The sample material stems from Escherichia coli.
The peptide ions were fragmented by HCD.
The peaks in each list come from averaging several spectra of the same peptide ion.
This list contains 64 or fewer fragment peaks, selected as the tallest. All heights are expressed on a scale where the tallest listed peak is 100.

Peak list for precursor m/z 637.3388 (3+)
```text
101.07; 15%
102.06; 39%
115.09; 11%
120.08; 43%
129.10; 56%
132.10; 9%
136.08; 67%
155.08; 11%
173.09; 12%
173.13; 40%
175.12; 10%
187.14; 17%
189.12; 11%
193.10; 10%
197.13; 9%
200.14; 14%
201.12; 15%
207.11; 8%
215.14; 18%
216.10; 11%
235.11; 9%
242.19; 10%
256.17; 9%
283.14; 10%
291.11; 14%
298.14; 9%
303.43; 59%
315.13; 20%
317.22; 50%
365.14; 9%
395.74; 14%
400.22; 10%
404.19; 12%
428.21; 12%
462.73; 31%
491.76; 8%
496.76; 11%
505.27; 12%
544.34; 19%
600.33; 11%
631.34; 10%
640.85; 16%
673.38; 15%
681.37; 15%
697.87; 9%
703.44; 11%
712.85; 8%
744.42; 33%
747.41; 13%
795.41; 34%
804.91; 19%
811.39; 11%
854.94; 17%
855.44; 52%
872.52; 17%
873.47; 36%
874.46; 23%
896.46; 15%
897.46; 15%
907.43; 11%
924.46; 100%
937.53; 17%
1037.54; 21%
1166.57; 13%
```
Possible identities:
* TLRYFNELEAENIKGL | 0.99
Modified residues: none
Matched intensity: 56%
From protein: Glucosamine-6-phosphate deaminase (nagB, P0A759)
Position in protein: 251-266
Peak identities:
```text
101.07; 15% [unknown]
102.06; 39% [imm. E]
115.09; 11% [unknown]
120.08; 43% [imm. F]
129.10; 56% [unknown]
132.10; 9% [y1]
136.08; 67% [imm. Y]
155.08; 11% [unknown]
173.09; 12% [unknown]
173.13; 40% [unknown]
175.12; 10% [unknown]
187.14; 17% [a2]
189.12; 11% [y2]
193.10; 10% [unknown]
197.13; 9% [b2-H2O]
200.14; 14% [unknown]
201.12; 15% [unknown]
207.11; 8% [unknown]
215.14; 18% [b2]
216.10; 11% [unknown]
235.11; 9% [unknown]
242.19; 10% [int. IK]
256.17; 9% [unknown]
283.14; 10% [unknown]
291.11; 14% [unknown]
298.14; 9% [unknown]
303.43; 59% [unknown]
315.13; 20% [int. AEN]
317.22; 50% [y3]
365.14; 9% [unknown]
395.74; 14% [unknown]
400.22; 10% [unknown]
404.19; 12% [unknown]
428.21; 12% [int. AENI]
462.73; 31% [b7^2+]
491.76; 8% [unknown]
496.76; 11% [unknown]
505.27; 12% [unknown]
544.34; 19% [y5]
600.33; 11% [unknown]
631.34; 10% [precursor-H2O^3+]
640.85; 16% [unknown]
673.38; 15% [y6]
681.37; 15% [b5]
697.87; 9% [unknown]
703.44; 11% [unknown]
712.85; 8% [unknown]
744.42; 33% [y7]
747.41; 13% [unknown]
795.41; 34% [b6]
804.91; 19% [unknown]
811.39; 11% [unknown]
854.94; 17% [unknown]
855.44; 52% [y8-H2O]
872.52; 17% [unknown]
873.47; 36% [y8]
874.46; 23% [y8 iso1]
896.46; 15% [y15-NH3^2+]
897.46; 15% [unknown]
907.43; 11% [b7-NH3]
924.46; 100% [b7]
937.53; 17% [unknown]
1037.54; 21% [b8]
1166.57; 13% [b9]
```